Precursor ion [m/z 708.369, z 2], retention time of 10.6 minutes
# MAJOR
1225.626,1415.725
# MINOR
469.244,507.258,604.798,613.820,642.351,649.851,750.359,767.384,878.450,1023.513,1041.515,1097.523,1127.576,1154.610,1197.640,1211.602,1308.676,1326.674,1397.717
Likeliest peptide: PSQRHGSKYLATA
Conf.: 0.99
PTMs: none | Chemical formula: C61H98N20O19 | Intensity explained: 89% | Cleavages seen: 7 of 12 | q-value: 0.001 | Protein: Myelin basic protein (Mbp, P02688) | Protein positions: 7-19 | Order not fixed by the main ion series: P1-R4, H5-S7
Marked peaks: 469.244: b4, 750.359: b7, 878.450: b8, 1041.515: b9, 1154.610: b10, 1225.626: b11, 1326.674: b12, 1023.513: b9-H2O, 604.798: b11-NH3(2+), 1308.676: b12-H2O, 1197.640: a11, 1415.725: precursor

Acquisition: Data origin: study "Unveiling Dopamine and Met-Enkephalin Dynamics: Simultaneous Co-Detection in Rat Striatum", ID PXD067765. The sample was prepared from Rattus norvegicus. Sample details: material: striatal slice releasate; extract: C18 microbead capture. Measurement was carried out with no protease digestion. Mass spectrometer: timsTOF Pro 2.